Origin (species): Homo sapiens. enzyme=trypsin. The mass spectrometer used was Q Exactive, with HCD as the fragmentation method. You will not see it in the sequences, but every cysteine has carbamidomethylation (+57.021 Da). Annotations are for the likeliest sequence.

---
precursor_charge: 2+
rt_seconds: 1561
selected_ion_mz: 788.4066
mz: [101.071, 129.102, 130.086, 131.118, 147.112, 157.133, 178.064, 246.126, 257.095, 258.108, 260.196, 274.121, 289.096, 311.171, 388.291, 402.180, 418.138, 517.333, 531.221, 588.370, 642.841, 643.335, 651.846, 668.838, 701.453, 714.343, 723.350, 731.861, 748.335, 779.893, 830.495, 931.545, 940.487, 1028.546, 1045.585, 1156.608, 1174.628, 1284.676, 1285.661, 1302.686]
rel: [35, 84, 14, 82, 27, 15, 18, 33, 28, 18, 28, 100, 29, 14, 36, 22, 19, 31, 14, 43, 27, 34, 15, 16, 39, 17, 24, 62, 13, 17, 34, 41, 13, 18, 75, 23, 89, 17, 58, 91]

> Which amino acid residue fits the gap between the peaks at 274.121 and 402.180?
They sit 128.059 apart, and that matches glutamine (Q) (residue mass 128.059).

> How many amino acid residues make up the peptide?
It contains 13 residues.

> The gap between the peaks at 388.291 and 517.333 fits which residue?
The difference is 129.042, which corresponds to glutamate (E), residue mass 129.043.

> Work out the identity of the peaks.
101.071 (Imm-Q); 129.102 (y1-H2O+); 130.086 (y1-NH3+); 147.112 (y1+); 246.126 (a2+); 258.108 (int QE); 260.196 (y2+); 274.121 (b2+); 289.096 (int CQ); 388.291 (y3+); 402.180 (b3+); 418.138 (int CQE); 517.333 (y4+); 531.221 (b4+); 588.370 (y5+); 642.841 (y11-H2O++); 643.335 (y11-NH3++); 651.846 (y11++); 701.453 (y6+); 723.350 (y12-NH3++); 731.861 (y12++); 779.893 (precursor-NH3++); 830.495 (y7+); 931.545 (y8+); 1045.585 (y9+); 1156.608 (y10-H2O+); 1174.628 (y10+); 1284.676 (y11-H2O+); 1285.661 (y11-NH3+); 1302.686 (y11+)

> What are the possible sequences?
LCQENTELAEKLK (confidence 99%)

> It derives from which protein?
Beta-taxilin (TXLNB, Q8N3L3), residues 271 to 283.

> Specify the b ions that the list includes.
b2, b3 and b4.